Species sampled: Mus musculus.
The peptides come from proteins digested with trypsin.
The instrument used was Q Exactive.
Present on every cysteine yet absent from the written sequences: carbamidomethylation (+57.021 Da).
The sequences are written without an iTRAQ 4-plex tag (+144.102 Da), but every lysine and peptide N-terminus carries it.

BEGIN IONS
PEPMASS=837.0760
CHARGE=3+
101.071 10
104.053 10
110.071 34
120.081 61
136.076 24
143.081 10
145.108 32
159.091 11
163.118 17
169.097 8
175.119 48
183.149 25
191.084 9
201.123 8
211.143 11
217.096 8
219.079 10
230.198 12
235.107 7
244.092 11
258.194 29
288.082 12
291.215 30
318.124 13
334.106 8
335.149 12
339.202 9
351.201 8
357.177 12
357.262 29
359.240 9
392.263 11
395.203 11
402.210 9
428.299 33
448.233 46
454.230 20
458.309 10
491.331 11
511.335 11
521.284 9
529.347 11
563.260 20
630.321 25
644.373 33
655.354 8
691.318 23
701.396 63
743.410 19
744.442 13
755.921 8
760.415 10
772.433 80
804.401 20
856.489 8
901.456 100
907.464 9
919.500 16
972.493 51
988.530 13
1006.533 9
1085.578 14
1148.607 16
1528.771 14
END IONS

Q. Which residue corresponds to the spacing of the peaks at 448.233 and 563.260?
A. Difference 115.027, in line with aspartate (D) (residue mass 115.027).

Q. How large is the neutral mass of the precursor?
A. Taking the proton mass 1.00728 off the m/z and then multiplying by 3 gives 2508.206 Da.

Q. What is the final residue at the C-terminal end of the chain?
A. R (arginine).

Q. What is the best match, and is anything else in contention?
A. LVATDGAFSMDGDIAPLQDICR
Probability correct: 0.99

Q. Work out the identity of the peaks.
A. 175.119: y1 +R | 335.149: y2 +C | 448.233: y3 +I | 563.260: y4 +D | 691.318: y5 +Q | 804.401: y6 +L | 901.456: y7 +P | 972.493: y8 +A | 1085.578: y9 +I | 258.194: b1 +L | 357.262: b2 +V | 428.299: b3 +A | 529.347: b4 +T | 644.373: b5 +D | 701.396: b6 +G | 772.433: b7 +A | 919.500: b8 +F | 1006.533: b9 +S | 318.124: y2-NH3 | 511.335: b4-H2O | 988.530: b9-H2O | 230.198: a1 | 744.442: a7 | 169.097: int(AP) | 183.149: int(PL-CO) | 191.084: int(SM-CO) | 211.143: int(PL) | 217.096: int(FS-H2O) | 219.079: int(SM) | 235.107: int(FS) | 244.092: int(QD) | 288.082: int(DGD) | 334.106: int(SMD) | 339.202: int(PLQ) | 357.177: int(LQD) | 454.230: int(PLQD) | 101.071: Imm-Q | 104.053: Imm-M | 120.081: Imm-F | 145.108: cleaved tag

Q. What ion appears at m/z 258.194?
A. m/z 258.194 corresponds to b1, i.e. the first residue (L), charge 1+.

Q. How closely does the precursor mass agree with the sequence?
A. From the calculated m/z, 837.0776, an error of -1.9 ppm follows.